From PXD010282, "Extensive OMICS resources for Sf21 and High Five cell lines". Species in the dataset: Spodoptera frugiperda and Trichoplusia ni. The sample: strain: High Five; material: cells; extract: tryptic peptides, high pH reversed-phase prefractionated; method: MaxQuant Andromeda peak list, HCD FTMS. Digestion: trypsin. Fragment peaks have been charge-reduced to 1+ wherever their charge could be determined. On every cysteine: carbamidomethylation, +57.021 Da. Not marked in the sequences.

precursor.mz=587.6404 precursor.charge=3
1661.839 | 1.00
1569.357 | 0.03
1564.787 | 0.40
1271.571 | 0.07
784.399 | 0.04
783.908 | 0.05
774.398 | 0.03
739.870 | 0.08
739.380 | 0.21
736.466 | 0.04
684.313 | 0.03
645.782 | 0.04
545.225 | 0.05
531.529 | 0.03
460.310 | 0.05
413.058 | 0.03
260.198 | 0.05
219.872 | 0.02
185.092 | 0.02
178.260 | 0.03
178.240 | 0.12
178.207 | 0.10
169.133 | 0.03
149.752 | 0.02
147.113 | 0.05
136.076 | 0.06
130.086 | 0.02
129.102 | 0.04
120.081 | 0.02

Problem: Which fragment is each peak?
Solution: [(147.113, "y(1)"), (260.198, "y(2)"), (460.310, "y(4)"), (736.466, "y(6)"), (739.380, "y(12)(2+)"), (1564.787, "y(13)"), (1661.839, "y(14)"), (129.102, "y(1)-H2O"), (130.086, "y(1)-NH3"), (169.133, "a(2)"), (185.092, "int PS"), (136.076, "Y immonium")]

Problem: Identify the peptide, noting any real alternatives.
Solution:
1. VPSPRDDEEYISLLK (0.99)

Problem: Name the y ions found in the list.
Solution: y1, y2, y4, y6, y12, y13 and y14.

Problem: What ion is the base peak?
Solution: That peak, m/z 1661.839, is y(14): the last 14 residues (PSPRDDEEYISLLK), charge 1+.

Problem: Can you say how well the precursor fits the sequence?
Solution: Error +0.1 ppm vs. calculated m/z 587.6404.

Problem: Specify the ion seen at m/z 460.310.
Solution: It is y(4) at m/z 460.310: the last 4 residues (SLLK), charge 1+.